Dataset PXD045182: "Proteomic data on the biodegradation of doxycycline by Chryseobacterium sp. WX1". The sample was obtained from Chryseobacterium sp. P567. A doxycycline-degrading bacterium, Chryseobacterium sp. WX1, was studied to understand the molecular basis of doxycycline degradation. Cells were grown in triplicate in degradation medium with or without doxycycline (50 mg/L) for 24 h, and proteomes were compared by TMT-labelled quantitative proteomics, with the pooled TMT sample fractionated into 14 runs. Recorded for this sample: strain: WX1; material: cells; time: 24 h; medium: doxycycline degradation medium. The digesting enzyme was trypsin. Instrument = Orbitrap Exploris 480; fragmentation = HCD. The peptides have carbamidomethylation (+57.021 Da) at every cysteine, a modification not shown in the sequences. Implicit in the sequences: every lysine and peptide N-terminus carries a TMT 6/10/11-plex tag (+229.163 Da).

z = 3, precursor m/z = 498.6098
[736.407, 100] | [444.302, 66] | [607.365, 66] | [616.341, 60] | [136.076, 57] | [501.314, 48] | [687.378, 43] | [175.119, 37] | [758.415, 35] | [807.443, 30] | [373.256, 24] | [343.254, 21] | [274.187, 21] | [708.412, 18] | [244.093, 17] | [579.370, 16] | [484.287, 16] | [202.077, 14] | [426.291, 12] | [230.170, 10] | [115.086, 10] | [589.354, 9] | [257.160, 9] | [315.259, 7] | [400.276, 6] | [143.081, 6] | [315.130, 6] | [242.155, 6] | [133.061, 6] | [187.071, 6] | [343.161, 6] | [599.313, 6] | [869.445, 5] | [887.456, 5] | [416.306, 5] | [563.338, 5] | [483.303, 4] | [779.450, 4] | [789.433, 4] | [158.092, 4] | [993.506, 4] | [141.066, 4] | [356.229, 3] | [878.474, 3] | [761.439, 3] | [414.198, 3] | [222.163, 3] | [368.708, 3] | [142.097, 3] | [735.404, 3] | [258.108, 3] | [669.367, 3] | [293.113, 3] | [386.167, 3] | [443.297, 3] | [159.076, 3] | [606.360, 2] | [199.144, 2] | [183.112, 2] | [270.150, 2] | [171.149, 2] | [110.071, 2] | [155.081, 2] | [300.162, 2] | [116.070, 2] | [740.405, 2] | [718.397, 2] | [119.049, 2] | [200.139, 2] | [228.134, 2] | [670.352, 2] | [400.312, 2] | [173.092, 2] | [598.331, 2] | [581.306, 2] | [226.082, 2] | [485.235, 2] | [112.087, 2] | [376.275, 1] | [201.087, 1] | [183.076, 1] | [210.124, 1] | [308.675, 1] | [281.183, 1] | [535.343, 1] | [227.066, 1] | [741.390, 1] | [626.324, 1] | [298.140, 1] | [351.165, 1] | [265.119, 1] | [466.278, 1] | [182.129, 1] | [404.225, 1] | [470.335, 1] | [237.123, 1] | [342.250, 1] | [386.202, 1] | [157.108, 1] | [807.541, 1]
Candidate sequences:
#1 LTYEAADQVVR | almost certain, 99%
Precursor mass error: -0.9 ppm | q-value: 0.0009 | Order taken from the database: none
Identified fragments: 175.119: y1 | 274.187: y2 | 373.256: y3 | 501.314: y4 | 616.341: y5 | 308.675: y5++ | 687.378: y6 | 758.415: y7 | 887.456: y8 | 343.254: b1 | 444.302: b2 | 607.365: b3 | 736.407: b4 | 807.443: b5 | 878.474: b6 | 993.506: b7 | 157.108: y1-H2O | 158.092: y1-NH3 | 257.160: y2-NH3 | 356.229: y3-NH3 | 483.303: y4-H2O | 484.287: y4-NH3 | 598.331: y5-H2O | 599.313: y5-NH3 | 300.162: y5-NH3++ | 669.367: y6-H2O | 670.352: y6-NH3 | 740.405: y7-H2O | 741.390: y7-NH3 | 869.445: y8-H2O | 426.291: b2-H2O | 589.354: b3-H2O | 718.397: b4-H2O | 789.433: b5-H2O | 315.259: a1 | 416.306: a2 | 579.370: a3 | 708.412: a4 | 779.450: a5 | 115.086: int. AA-CO | 143.081: int. AA | 159.076: int. AD-CO | 171.149: int. VV-CO | 173.092: int. EA-CO | 183.076: int. EA-H2O | 187.071: int. AD | 199.144: int. VV | 200.139: int. QV-CO | 201.087: int. EA | 228.134: int. QV | 237.123: int. TY-CO | 244.093: int. DQ | 258.108: int. AAD | 265.119: int. TY | 293.113: int. YE | 315.130: int. ADQ | 343.161: int. DQV | 386.167: int. AADQ | 414.198: int. ADQV | 112.087: imm(R-NH3) | 136.076: imm(Y) | 230.170: cleaved tag